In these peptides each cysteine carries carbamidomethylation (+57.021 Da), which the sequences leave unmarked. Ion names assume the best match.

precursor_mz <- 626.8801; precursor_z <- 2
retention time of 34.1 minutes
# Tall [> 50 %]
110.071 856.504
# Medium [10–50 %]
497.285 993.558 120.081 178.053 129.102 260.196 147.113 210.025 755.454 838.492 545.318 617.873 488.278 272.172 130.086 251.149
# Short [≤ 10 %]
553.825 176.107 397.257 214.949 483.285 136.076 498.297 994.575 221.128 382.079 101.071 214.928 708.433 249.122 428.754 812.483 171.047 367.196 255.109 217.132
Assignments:
- 147.11: y_1 +K
- 260.20: y_2 +L
- 397.26: y_3 +H
- 498.30: y_4 +T
- 708.43: y_6 +PL
- 545.32: b_4
- 755.45: b_6 +PL
- 856.50: b_7 +T
- 428.75: b_7^2
- 993.56: b_8 +H
- 497.29: b_8^2
- 553.83: b_9^2 +L
- 129.10: y_1-H2O
- 130.09: y_1-NH3
- 483.29: y_8-H2O^2
- 838.49: b_7-H2O
- 488.28: b_8-H2O^2
- 617.87: precursor-H2O^2
- 251.15: internal-HL
- 101.07: imm Q
- 110.07: imm H
- 120.08: imm F
Match: RLFQPLTHLK (99%)
Theoretical neutral mass: 1251.7452 Da; Precursor mass error: +0.4 ppm; Share of listed intensity explained: 77%; Cleavages seen: 5 of 9; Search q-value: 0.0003; Protein match: Carboxypeptidase N subunit 2 (CPN2, P22792); Protein's organism: Homo sapiens; Observed mass: 1251.746 Da

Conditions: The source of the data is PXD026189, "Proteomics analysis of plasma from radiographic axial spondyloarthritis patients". Sample from Homo sapiens. Recorded for this sample: material: depleted plasma; treatment: adalimumab; clinical group: axial spondyloarthritis, non-responder. Enzyme used for proteolysis: trypsin. MS used: Q Exactive HF.